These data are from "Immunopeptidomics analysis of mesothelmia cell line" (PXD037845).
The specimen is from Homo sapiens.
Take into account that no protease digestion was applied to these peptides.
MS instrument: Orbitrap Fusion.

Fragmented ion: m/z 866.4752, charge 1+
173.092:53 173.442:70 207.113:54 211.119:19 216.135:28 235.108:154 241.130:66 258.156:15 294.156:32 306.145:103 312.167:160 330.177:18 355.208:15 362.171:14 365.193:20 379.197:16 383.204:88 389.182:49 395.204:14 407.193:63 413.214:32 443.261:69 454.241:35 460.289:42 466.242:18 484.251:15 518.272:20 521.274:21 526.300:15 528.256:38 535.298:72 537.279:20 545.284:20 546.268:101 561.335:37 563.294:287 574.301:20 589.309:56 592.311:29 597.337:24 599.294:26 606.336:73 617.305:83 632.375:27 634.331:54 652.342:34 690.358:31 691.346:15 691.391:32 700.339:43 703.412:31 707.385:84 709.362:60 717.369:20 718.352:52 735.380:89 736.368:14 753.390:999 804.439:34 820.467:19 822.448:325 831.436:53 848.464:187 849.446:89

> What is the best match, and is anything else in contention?
YAATRATL (99%)

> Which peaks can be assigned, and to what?
207.113 = a2; 235.108 = b2; 306.145 = b3; 379.197 = a4; 389.182 = b4-H2O; 407.193 = b4; 443.261 = y4-NH3; 460.289 = y4; 535.298 = a5; 545.284 = b5-H2O; 546.268 = b5-NH3; 561.335 = y5; 563.294 = b5; 606.336 = a6; 617.305 = b6-NH3; 632.375 = y6; 634.331 = b6; 703.412 = y7; 707.385 = a7; 717.369 = b7-H2O; 718.352 = b7-NH3; 735.380 = b7; 848.464 = prec-H2O; 849.446 = prec-NH3

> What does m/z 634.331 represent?
The peak at m/z 634.331 comes from b6, that is, the first 6 residues (YAATRA), charge 1+.

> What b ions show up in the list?
b2, b3, b4, b5, b6 and b7.

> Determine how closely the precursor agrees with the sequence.
The calculated value is m/z 866.4730, and the resulting error is +2.5 ppm.